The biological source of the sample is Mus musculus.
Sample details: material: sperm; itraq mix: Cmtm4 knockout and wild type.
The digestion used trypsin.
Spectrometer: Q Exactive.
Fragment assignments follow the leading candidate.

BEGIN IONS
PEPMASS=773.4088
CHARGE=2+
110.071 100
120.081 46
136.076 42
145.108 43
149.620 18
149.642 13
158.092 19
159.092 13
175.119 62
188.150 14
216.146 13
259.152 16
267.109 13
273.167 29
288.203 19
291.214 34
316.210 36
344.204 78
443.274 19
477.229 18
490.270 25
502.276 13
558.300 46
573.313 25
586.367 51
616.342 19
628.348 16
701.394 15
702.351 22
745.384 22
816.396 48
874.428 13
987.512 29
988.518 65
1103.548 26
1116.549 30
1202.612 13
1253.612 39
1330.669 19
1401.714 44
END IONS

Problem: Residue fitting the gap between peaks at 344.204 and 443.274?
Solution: Gap: 99.070 | Match: valine (V) | Residue mass: 99.068

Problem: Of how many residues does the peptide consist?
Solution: Residue count: 13.

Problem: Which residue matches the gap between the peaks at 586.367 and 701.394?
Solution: A difference of 115.027 is observed; it matches aspartate (D), residue mass 115.027.

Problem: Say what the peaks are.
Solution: tag ion = 145.108 | y1-NH3 = 158.092 | W immonium = 159.092 | y1 = 175.119 | a1 = 188.150 | b1 = 216.146 | b2 = 273.167 | y2 = 288.203 | a3 = 316.210 | b3 = 344.204 | b4 = 443.274 | b5 = 558.300 | y5 = 586.367 | y6 = 701.394 | y8 = 988.518 | y9 = 1103.548 | y10 = 1202.612 | y12 = 1330.669

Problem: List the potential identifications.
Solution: [iTRAQ4plex]-AGAVDWTDQLGLR - confident

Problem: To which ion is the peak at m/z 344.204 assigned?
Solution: m/z 344.204: b3, the first 3 residues (AGA), charge 1+.

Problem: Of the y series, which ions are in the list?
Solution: y1, y2, y5, y6, y8, y9, y10 and y12.

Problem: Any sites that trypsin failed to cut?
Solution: No site was missed.